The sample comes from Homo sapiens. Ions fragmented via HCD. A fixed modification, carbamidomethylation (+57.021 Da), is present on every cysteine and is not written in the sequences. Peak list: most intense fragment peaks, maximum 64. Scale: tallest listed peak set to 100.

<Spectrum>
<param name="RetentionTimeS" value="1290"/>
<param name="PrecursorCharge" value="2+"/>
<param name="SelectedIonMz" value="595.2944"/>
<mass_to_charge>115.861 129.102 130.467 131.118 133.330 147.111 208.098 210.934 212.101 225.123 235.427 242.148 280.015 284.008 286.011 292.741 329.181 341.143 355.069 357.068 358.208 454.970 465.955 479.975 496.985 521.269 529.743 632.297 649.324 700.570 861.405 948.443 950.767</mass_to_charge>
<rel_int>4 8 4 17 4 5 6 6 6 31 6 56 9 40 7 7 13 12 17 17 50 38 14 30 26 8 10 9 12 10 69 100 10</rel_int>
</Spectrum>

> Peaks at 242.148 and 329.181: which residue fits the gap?
The spacing comes out at 87.033. That corresponds to serine (S), residue mass 87.032.

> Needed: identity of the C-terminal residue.
That is lysine (K).

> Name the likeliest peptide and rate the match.
IQSPDQYPNK
How sure: 0.99

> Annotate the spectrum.
y1-H2O	129.102
y1	147.111
PN internal	212.101
b2-NH3	225.123
b2	242.148
b3	329.181
PDQ internal	341.143
y3	358.208
y4	521.269
y9-H2O++	529.743
y5-NH3	632.297
y5	649.324
y7	861.405
y8	948.443

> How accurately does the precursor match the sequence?
Expected m/z 595.2960; deviation -2.7 ppm.

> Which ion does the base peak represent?
The peak at m/z 948.443 is the ion y8, which here means the last 8 residues (SPDQYPNK), charge 1+.

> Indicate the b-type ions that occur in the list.
b2 and b3.